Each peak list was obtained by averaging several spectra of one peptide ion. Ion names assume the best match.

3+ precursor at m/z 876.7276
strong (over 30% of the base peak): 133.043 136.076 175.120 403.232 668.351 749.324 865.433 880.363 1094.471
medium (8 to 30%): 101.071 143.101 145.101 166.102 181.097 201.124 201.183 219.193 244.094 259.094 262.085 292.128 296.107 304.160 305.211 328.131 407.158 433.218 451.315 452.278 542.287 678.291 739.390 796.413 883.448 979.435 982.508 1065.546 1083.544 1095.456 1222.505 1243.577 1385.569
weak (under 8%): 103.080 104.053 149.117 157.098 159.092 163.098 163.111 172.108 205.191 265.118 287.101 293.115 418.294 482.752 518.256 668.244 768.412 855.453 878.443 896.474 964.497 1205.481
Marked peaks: 175.120 y1; 304.160 y2; 403.232 y3; 518.256 y4; 678.291 y5; 749.324 y6; 880.363 y7; 979.435 y8; 1094.471 y9; 1222.505 y10; 1385.569 y11; 452.278 b1; 668.351 b3; 739.390 b4; 796.413 b5; 883.448 b6; 982.508 b7; 1083.544 b8; 1243.577 b9; 1205.481 y10-NH3; 865.433 b6-H2O; 964.497 b7-H2O; 1065.546 b8-H2O; 768.412 a5; 855.453 a6; 201.124 internal VT; 244.094 internal QD; 262.085 internal TC(cam); 292.128 internal YQ; 407.158 internal YQD; 101.071 Q immonium; 104.053 M immonium; 133.043 C(cam) immonium; 136.076 Y immonium; 305.211 intact tag
Top hit: (itraq8)-FTDAGSVTC(cam)YQDVMAC(cam)DVER
How sure: 99%
Chemical formula: C102[13C]7H170N29[15N]O39S3; Monoisotopic mass: 2627.1609 Da; Matched intensity: 73%; Stretches of unproven order: T2-D3

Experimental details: The biological source of the sample is Escherichia coli. The experiment used HCD for fragmentation.